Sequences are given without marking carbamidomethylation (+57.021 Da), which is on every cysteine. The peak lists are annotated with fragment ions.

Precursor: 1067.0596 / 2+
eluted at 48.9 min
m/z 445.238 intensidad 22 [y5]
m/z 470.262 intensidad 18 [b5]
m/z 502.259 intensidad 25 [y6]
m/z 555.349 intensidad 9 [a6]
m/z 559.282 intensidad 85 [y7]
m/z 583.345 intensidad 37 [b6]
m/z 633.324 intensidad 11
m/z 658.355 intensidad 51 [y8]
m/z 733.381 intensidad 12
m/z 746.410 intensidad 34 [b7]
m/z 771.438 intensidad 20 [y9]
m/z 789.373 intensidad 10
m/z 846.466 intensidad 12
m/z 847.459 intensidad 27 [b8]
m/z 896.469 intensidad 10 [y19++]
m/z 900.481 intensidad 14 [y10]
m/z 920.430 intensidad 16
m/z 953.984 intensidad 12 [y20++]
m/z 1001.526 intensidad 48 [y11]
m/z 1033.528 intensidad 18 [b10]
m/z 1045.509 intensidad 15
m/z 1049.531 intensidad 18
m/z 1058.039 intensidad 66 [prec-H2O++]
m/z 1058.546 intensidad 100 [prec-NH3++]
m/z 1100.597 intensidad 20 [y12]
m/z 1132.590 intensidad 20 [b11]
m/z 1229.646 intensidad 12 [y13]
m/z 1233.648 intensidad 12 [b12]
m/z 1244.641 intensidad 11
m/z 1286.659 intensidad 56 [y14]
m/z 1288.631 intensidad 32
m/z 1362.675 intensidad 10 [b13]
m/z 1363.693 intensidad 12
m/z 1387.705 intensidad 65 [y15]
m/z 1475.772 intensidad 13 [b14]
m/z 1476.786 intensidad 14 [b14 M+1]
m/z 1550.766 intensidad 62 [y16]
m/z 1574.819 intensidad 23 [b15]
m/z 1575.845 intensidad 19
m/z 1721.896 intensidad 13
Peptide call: LLDAGLYTGEVTEIVGGPGSGK (high)
Modified residues: none; Formula: C94H153N23O33; Calculated mass: 2132.1001 Da; Mass error: +2.1 ppm; Explained intensity: 83%; Bond coverage: 15 of 21; Order not fixed by the main ion series: A4-G5, P18-K22

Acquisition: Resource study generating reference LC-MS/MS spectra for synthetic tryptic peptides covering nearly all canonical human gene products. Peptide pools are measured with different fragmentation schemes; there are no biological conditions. Precursors were fragmented using HCD. Material: synthetic peptides.